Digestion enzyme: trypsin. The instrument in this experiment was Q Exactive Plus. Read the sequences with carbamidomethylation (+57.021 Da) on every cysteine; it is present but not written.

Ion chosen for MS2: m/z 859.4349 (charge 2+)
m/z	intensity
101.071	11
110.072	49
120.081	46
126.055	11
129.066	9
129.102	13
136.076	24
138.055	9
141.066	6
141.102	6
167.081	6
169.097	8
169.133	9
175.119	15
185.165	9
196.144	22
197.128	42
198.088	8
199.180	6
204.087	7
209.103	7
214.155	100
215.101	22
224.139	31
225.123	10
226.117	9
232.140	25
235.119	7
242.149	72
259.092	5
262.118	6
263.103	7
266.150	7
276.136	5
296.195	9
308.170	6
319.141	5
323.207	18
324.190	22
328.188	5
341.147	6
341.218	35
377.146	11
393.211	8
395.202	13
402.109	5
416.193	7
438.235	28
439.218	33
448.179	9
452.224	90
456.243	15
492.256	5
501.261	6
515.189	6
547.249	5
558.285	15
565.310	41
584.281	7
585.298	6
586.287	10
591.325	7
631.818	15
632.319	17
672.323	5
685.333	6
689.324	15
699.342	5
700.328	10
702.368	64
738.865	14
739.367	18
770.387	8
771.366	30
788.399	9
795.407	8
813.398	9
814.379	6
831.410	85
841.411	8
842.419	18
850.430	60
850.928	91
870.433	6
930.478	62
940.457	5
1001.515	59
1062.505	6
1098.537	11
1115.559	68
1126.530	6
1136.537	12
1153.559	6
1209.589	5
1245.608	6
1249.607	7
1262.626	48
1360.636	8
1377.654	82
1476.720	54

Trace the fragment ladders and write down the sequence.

The neutral mass of the precursor (m/z 859.4349, 2+) is 1716.855 Da.

Reading from the C-terminal end, the y series starts at water plus a proton (19.018):
y1 175.119: +156.101 = R
y2 232.140: +57.021 = G
y3 395.202: +163.062 = Y
y4 452.224: +57.022 = G
y5 565.310: +113.086 = L/I
y6 702.368: +137.058 = H
y7 831.410: +129.042 = E
y8 930.478: +99.068 = V
y9 1001.515: +71.037 = A
y10 1115.559: +114.044 = N
y11 1262.626: +147.067 = F
y12 1377.654: +115.028 = D
y13 1476.720: +99.066 = V
Beyond the last y ion, up to the whole peptide (MH+): 241.14 = a mass that would fit L/I + Q

b ions: N-terminus first, starting mass one proton (1.007):
b2 242.149: +241.142 = a mass that would fit L/I + Q
b3 341.218: +99.069 = V
b4 456.243: +115.025 = D
b 788.399: +332.156 = a gap (residues unknown)
b 1153.559: +365.160 = a gap (residues unknown)

Reading, N- to C-terminus: [gap 241.142]VDFNAVEHLGYGR (unresolved stretches are given as masses). L = Leu or Ile.

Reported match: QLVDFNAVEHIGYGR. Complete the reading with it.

241.142 = QL (calculated 241.143)
The peptide's calculated mass is 1716.858 Da.

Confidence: 99%
Annotated peaks:
  101.071 a1
  110.072 imm. H
  120.081 imm. F
  136.076 imm. Y
  175.119 y1
  214.155 a2
  215.101 internal VD
  224.139 b2-H2O
  225.123 b2-NH3
  232.140 y2
  242.149 b2
  262.118 internal FN
  263.103 internal DF
  308.170 internal HIG
  323.207 b3-H2O
  324.190 b3-NH3
  328.188 internal LVD
  341.218 b3
  377.146 internal DFN
  395.202 y3
  438.235 b4-H2O
  439.218 b4-NH3
  448.179 internal DFNA
  452.224 y4
  456.243 b4
  492.256 y9-H2O++
  501.261 y9++
  558.285 y10++
  565.310 y5
  585.298 b5-H2O
  586.287 b5-NH3
  631.818 y11++
  632.319 y11++ isotope
  689.324 y12++
  699.342 b6-H2O
  700.328 b6-NH3
  702.368 y6
  738.865 y13++
  739.367 y13++ isotope
  770.387 b7-H2O
  771.366 b7-NH3
  788.399 b7
  795.407 y14++
  813.398 y7-H2O
  814.379 y7-NH3
  831.410 y7
  850.430 prec-H2O++
  850.928 prec-NH3++
  870.433 b8-NH3
  930.478 y8
  1001.515 y9
  1098.537 y10-NH3
  1115.559 y10
  1136.537 b10-NH3
  1153.559 b10
  1245.608 y11-NH3
  1262.626 y11
  1360.636 y12-NH3
  1377.654 y12
  1476.720 y13